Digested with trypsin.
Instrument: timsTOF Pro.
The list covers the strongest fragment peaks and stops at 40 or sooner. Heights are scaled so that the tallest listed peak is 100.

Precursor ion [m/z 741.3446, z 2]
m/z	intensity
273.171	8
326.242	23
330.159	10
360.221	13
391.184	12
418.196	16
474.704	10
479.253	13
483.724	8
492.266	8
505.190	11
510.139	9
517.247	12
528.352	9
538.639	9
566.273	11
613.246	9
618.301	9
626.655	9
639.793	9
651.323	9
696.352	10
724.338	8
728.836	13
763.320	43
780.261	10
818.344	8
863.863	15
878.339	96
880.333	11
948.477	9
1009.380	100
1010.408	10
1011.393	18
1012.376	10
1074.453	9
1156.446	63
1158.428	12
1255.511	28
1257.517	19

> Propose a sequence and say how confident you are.
  LLVFMDDMNMPR, 99%

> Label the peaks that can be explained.
326.24 b3
360.22 internal LVF
505.19 y8 2+
517.25 y4
763.32 y6
878.34 y7
1009.38 y8
1156.45 y9
1255.51 y10